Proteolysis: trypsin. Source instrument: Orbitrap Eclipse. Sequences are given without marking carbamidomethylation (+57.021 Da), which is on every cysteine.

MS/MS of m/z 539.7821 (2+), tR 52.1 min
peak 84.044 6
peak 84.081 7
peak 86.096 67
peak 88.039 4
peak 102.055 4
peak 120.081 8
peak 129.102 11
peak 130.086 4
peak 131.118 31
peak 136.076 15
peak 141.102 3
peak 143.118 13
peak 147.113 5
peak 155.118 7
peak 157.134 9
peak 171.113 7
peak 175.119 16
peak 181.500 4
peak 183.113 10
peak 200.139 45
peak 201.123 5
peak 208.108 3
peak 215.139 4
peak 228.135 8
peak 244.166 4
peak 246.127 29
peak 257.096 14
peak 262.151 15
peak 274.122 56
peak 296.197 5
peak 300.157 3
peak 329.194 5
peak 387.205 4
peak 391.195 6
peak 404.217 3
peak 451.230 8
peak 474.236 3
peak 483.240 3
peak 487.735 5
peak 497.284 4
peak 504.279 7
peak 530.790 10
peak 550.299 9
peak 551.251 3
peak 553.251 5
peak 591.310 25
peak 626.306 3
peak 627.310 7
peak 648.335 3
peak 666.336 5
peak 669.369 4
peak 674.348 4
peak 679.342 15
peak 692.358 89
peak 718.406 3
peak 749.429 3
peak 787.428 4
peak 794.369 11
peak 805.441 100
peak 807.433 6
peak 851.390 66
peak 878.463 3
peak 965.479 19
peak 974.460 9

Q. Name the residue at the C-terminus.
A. It is arginine (R).

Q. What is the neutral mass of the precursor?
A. It comes to 1077.550 Da, via (m/z − 1.00728) × 2.

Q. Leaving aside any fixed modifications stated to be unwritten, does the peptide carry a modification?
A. None.

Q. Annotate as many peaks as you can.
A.
y7 805.441
y6 692.358
imm. L/I 86.096
b2 274.122
a2 246.127
y5 591.310
y8 965.479
y1 175.119
y2 262.151
internal SL-18 183.113
y4 504.279
imm. E-18 84.044
y3 391.195
internal SL 201.123
y7-18 787.428
internal IT 215.139
imm. E 102.055
y6-18 674.348
b3 387.205
y8-18^2 474.236
y8^2 483.240

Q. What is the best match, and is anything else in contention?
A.
1) LCITSLESR, 0.99
Likely co-fragmented peptide: NLGDEVFER (2+), giving b2 228.135, y3 451.230, y4 550.299, y5 679.342, y6 794.369, y7 851.390